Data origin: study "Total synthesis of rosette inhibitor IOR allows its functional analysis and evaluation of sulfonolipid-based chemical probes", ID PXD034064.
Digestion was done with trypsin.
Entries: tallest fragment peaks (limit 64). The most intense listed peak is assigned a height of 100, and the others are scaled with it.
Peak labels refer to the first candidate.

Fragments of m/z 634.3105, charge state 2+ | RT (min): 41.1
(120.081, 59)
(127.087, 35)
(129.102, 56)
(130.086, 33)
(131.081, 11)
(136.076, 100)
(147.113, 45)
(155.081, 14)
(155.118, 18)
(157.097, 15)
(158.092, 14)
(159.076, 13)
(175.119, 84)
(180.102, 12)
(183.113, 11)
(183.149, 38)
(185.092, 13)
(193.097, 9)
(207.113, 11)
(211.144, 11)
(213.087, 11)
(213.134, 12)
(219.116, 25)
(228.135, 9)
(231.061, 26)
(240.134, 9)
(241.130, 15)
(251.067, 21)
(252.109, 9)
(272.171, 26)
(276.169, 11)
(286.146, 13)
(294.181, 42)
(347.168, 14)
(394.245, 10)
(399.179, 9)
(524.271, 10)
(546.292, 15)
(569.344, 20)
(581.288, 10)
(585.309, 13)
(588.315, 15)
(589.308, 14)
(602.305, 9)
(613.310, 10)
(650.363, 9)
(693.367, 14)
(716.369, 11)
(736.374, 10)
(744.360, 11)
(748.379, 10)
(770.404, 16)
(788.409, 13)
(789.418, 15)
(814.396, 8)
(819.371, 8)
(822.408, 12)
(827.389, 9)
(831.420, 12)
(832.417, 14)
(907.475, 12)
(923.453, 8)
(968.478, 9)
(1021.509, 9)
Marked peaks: 147.113 y1, 294.181 y2, 524.271 y4, 770.404 y6, 1021.509 y8, 129.102 y1-H2O, 130.086 y1-NH3, 276.169 y2-H2O, 183.113 b2-CH4SO, 827.389 b7-H2O, 219.116 a2, 399.179 int(NHF), 120.081 Imm-F
Putative IDs:
#1 M(ox)VNHFVTEFK | 0.99
Modified residues: oxidation on M1; Calculated mass: 1266.6067 Da; Precursor error: -0.2 ppm; Share of listed intensity explained: 28%; Cleavages seen: 5 of 9; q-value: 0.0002; Neutral mass: 1266.606 Da; Stretches of unproven order: M1-V2, N3-H4, F5-V6, T7-E8